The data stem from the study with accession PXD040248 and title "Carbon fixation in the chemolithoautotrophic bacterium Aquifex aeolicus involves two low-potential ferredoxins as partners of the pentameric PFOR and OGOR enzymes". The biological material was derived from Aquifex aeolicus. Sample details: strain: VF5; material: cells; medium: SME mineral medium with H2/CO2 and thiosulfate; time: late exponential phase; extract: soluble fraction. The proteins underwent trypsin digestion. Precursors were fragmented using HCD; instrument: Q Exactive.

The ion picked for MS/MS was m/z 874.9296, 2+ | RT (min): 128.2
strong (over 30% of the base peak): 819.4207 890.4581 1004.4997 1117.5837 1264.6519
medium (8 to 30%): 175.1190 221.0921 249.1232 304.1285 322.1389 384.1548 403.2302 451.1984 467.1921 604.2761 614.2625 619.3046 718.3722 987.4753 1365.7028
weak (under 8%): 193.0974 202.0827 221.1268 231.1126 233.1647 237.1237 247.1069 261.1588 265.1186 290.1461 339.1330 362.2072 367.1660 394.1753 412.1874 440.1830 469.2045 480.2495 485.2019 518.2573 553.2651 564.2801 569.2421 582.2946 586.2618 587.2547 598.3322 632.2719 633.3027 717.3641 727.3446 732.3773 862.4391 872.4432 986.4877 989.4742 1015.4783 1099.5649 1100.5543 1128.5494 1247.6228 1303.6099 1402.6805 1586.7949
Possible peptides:
1. YGYTFINATVTDIDR [near certain]
Mods: none | Elemental formula: C79H117N19O26 | Backbone bonds with an ion: 13 of 14 | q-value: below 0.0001 | From protein: Flavocytochrome C sulfide dehydrogenase (dhsU, O66598) | Protein positions: 109-123
Annotated peaks:
m/z 175.12: y1
m/z 193.10: a2
m/z 221.09: b2
m/z 221.13: TF-CO internal
m/z 231.11: TF-H2O internal
m/z 233.16: FI-CO internal
m/z 237.12: YT-CO internal
m/z 247.11: YT-H2O internal
m/z 249.12: TF internal
m/z 261.16: FI internal
m/z 265.12: YT internal
m/z 290.15: y2
m/z 304.13: GYT-H2O internal
m/z 322.14: GYT internal
m/z 362.21: TFI internal
m/z 384.15: b3
m/z 394.18: YTF-H2O internal
m/z 403.23: y3
m/z 412.19: YTF internal
m/z 467.19: b4-H2O
m/z 469.20: GYTF internal
m/z 485.20: b4
m/z 518.26: y4
m/z 604.28: a5
m/z 614.26: b5-H2O
m/z 619.30: y5
m/z 632.27: b5
m/z 718.37: y6
m/z 727.34: b6-H2O
m/z 819.42: y7
m/z 872.44: y8-H2O
m/z 890.46: y8
m/z 986.49: y9-H2O
m/z 987.48: y9-NH3
m/z 1004.50: y9
m/z 1099.56: y10-H2O
m/z 1100.55: y10-NH3
m/z 1117.58: y10
m/z 1247.62: y11-NH3
m/z 1264.65: y11
m/z 1365.70: y12